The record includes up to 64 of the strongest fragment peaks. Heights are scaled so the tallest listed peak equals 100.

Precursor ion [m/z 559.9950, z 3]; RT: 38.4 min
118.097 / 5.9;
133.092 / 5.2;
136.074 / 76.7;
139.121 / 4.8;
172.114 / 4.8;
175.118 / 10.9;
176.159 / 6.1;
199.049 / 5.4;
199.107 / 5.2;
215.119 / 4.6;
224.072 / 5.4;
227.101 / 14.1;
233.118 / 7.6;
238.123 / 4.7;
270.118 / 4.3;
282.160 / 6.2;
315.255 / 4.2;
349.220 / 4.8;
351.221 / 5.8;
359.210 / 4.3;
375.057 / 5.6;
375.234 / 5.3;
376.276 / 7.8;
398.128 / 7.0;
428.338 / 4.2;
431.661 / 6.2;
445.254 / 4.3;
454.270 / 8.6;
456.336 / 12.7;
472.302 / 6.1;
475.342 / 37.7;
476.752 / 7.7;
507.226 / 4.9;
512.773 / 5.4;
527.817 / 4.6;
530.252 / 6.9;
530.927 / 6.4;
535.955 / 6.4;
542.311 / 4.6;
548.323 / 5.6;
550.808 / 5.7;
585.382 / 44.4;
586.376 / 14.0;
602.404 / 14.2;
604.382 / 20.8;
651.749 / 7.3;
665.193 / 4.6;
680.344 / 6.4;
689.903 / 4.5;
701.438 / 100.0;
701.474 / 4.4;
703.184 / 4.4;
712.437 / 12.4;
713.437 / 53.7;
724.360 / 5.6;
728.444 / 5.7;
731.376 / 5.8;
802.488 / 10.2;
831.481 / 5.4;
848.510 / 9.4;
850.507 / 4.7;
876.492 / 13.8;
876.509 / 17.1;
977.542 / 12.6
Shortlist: {"(tmt)-LIEQYTPEVK(tmt)": "99%"}
Calculated mass: 1676.9755 Da
Precursor error: -7.3 ppm
Intensity explained: 61%
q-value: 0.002
Fragment assignments:
  136.074 immonium Y
  199.107 internal-TP
  227.101 internal-PE
  315.255 a1
  351.221 y4²⁺
  376.276 y1
  428.338 a2
  456.336 b2
  475.342 y2
  585.382 b3
  586.376 y3-H2O
  604.382 y3
  701.438 y4
  713.437 b4
  802.488 y5
  848.510 a5
  876.509 b5
  977.542 b6

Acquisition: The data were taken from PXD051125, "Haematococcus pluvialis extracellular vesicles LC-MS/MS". The study profiles the proteins of extracellular vesicles isolated from the culture medium of the microalga Haematococcus pluvialis at three growth stages (green vegetative motile, green nonmotile, red nonmotile cyst), grown under high light and sodium acetate stress. Two biological replicates per stage were TMT-labelled, pooled, and fractionated by HPLC before LC-MS/MS. EVs isolated from culture medium; proteins extracted with an exosome protein kit, reduced with DTT, alkylated with iodoacetamide, trypsin digested, C18 desalted, TMT labelled, HPLC fractionated, LC-MS/MS, MaxQuant. Conditions of this sample: organism: Haematococcus pluvialis; material: extracellular vesicles from culture medium; treatment: high light (350 µmol/m2/s) and sodium acetate (45 mM) stress; extract: exosome protein extraction kit, tryptic peptides; method: TMT labelling, HPLC fractionation, LC-MS/MS. Digestion: trypsin.